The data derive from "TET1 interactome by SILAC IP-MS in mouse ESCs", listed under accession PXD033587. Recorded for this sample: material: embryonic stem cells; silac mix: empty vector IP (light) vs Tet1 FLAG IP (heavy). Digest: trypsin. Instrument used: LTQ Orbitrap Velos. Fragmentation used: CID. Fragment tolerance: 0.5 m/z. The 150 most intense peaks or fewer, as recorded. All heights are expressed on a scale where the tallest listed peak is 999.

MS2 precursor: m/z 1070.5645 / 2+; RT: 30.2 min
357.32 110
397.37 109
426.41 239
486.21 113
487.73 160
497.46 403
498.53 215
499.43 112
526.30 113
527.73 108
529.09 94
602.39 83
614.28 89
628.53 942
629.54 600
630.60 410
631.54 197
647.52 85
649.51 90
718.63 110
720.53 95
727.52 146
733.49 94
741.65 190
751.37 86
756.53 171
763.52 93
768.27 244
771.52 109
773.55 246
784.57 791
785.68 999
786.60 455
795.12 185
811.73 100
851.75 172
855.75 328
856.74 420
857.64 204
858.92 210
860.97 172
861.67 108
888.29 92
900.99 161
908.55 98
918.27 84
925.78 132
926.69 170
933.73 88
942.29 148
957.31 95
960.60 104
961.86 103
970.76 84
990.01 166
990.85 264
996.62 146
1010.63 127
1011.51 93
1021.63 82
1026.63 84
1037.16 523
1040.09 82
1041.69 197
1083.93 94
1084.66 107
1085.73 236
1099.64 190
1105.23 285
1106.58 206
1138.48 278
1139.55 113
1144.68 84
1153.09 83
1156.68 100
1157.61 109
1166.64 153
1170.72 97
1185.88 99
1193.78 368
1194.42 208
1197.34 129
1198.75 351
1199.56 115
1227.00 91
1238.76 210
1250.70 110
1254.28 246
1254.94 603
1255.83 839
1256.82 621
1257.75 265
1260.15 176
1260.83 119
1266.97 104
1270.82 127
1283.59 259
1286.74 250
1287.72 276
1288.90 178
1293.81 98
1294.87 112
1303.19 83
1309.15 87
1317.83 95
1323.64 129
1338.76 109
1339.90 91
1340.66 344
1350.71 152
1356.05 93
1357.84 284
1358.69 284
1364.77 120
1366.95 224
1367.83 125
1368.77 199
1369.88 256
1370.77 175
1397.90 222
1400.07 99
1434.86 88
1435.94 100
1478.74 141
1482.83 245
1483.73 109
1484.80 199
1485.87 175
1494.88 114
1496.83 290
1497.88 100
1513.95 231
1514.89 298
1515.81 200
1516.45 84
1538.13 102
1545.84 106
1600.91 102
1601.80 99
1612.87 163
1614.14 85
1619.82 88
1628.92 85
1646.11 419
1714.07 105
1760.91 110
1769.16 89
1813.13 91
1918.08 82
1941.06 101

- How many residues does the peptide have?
  A total of 20 residues.

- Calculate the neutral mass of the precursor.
  The calculation (m/z − 1.00728) × 2 returns 2139.114 Da.

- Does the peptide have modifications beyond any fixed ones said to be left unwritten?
  Yes, the peptide has a heavy SILAC label on R20.

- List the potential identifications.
  VIESTQDLGNDLAGVMALQR(+10) [0.99]

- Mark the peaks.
  628.53 [y5], 784.57 [y7], 1254.94 [y12], 856.74 [y16++], 497.46 [y4], 855.75 [y8], 773.55 [b7], 1482.83 [y14], 426.41 [y3], 756.53 [b7-NH3], 926.69 [b9-NH3], 727.52 [y6], 1494.88 [b15-H2O], 1483.73 [y14 13C], 1338.76 [b13-H2O], 1339.90 [b13-H2O 13C]

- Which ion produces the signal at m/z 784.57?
  m/z 784.57 is y7: the last 7 residues (GVMALQR), charge 1+.

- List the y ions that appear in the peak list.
  y3, y4, y5, y6, y7, y8, y12, y14 and y16.